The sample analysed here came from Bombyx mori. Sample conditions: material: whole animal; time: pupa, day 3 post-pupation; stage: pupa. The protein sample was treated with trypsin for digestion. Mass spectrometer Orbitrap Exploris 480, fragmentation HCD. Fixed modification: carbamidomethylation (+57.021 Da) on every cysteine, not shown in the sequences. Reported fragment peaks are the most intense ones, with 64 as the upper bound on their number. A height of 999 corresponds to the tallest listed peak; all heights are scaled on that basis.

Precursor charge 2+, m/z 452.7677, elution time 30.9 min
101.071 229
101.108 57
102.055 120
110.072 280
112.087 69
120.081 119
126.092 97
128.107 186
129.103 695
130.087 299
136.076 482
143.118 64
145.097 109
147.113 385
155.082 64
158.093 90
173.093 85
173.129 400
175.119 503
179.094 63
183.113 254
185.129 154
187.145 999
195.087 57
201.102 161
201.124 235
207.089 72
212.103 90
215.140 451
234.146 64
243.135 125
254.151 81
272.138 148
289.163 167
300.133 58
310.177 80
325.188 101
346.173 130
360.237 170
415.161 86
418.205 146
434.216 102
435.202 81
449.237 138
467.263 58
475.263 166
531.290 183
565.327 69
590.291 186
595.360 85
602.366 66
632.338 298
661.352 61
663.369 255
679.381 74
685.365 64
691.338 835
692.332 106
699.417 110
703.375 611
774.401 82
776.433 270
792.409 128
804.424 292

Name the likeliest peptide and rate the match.
KPNLAAYK (secure, 99%)

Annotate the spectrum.
101.108 -> a1, 129.103 -> y1-H2O, 130.087 -> y1-NH3, 136.076 -> Imm-Y, 147.113 -> y1, 254.151 -> b5-NH3++, 310.177 -> y2, 595.360 -> b6, 679.381 -> y6, 776.433 -> y7

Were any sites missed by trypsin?
Zero missed sites.

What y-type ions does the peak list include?
y1, y2, y6 and y7.